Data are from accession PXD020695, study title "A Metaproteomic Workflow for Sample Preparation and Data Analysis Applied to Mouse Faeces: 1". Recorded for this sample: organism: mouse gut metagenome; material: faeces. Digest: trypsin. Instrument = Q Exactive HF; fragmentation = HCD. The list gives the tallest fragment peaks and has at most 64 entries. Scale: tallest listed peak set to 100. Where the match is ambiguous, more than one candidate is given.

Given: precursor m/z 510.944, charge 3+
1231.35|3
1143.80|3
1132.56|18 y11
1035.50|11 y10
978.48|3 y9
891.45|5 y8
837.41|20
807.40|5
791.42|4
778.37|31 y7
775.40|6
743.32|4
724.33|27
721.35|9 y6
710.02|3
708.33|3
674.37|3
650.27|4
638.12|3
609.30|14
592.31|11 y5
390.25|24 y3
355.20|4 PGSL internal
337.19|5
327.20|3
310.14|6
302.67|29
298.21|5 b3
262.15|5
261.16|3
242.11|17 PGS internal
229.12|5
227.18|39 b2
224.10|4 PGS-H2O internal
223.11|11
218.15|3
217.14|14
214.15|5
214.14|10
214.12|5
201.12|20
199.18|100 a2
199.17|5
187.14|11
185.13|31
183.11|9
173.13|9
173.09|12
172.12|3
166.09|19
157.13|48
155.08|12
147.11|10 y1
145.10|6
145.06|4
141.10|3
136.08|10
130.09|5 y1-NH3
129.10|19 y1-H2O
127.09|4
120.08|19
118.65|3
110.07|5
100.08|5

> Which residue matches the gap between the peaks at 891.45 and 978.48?
The separation is 87.03, consistent with serine (S) at residue mass 87.03.

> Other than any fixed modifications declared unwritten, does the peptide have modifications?
No modifications to list.

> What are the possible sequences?
- IIATPGSLGESDSRK	0.99

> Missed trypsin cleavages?
Count: 1. Location: after R14.

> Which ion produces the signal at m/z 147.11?
Ion: y1. m/z: 147.11. Corresponds to the last residue (K), charge 1+.

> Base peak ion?
The ion at m/z 199.18 is a2, corresponding to the first 2 residues (II), charge 1+, minus CO.